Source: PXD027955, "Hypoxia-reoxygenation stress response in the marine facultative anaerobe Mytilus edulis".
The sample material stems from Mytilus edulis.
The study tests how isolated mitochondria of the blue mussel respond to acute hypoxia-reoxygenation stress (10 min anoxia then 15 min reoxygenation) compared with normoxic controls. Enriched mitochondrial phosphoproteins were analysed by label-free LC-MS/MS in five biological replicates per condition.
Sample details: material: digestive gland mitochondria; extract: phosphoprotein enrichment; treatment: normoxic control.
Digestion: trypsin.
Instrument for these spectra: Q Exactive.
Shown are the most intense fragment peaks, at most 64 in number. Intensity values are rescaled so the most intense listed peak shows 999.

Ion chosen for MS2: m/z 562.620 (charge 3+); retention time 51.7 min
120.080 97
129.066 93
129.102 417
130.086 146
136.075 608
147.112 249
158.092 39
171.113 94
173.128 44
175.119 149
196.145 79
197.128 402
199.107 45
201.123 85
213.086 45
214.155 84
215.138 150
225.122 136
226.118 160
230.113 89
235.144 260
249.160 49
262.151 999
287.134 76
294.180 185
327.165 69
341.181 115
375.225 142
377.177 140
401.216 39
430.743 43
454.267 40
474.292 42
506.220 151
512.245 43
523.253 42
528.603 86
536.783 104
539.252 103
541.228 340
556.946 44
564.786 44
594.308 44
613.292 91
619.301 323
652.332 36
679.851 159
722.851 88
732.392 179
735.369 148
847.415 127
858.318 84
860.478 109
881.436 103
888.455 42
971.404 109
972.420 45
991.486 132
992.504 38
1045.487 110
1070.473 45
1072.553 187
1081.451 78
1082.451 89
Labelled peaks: 147.112 [y(1)] | 375.225 [y(3)] | 474.292 [y(4)] | 991.486 [y(9)] | 564.786 [y(10)(2+)] | 722.851 [y(14)(2+)] | 129.102 [y(1)-H2O] | 130.086 [y(1)-NH3] | 225.122 [b(2)-NH3] | 1081.451 [b(11)-H2O] | 1082.451 [b(11)-NH3] | 541.228 [b(11)-H2O(2+)] | 214.155 [a(2)] | 556.946 [precursor-NH3(3+)]
Potential peptides:
  QLGGTTHSDSDIVIDK	high
Calculated mass: 1684.8268 Da | Share of listed intensity explained: 23% | Bonds covered: 6 of 15 | Source protein: NADH dehydrogenase [ubiquinone] 1 alpha subcomplex assembly factor 3 (MEDL_40076, A0A8S3T0F1) | Organism: Mytilus edulis | Observed mass: 1684.838 Da